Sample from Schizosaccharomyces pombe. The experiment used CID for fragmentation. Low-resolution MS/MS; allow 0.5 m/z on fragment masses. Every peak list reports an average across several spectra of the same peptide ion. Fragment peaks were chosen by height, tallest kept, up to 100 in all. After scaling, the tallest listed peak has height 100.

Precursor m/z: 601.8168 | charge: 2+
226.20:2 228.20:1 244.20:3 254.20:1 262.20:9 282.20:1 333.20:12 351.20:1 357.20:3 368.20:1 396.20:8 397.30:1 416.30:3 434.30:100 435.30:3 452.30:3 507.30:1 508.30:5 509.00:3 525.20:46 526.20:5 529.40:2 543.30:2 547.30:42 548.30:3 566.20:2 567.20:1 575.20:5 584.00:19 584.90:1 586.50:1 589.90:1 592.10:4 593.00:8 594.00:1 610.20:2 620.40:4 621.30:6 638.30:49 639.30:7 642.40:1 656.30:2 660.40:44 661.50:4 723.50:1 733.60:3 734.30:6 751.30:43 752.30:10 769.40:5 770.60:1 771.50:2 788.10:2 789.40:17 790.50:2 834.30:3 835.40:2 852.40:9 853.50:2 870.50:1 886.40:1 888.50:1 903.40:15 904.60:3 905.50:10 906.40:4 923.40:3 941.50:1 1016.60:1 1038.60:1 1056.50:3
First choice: EGLNELITADK
Match confidence: high
Also possible: none found
Monoisotopic mass: 1201.6190 Da
Explained intensity: 78%
From protein: Putative protein disulfide-isomerase C1F5.02 (SPAC1F5.02, Q10057)
Order taken from the database: E1-L3
Fragment matches: 434.30 -> y4; 638.30 -> b6-H2O; 525.20 -> b5-H2O; 660.40 -> y6; 751.30 -> b7-H2O; 547.30 -> y5; 789.40 -> y7; 903.40 -> y8; 333.20 -> y3; 752.30 -> b7-H2O M+1; 262.20 -> y2; 852.40 -> b8-H2O; 396.20 -> b4-H2O; 593.00 -> parent-H2O++; 769.40 -> b7; 661.50 -> y6 M+1; 435.30 -> y4 M+1; 416.30 -> y4-H2O; 904.60 -> y8 M+1; 452.30 -> y8++; 1056.50 -> b10; 923.40 -> b9-H2O; 244.20 -> y2-H2O; 548.30 -> y5 M+1; 771.50 -> y7-H2O; 790.50 -> y7 M+1; 941.50 -> b9; 397.30 -> b4-H2O M+1; 870.50 -> b8; 770.60 -> b7 M+1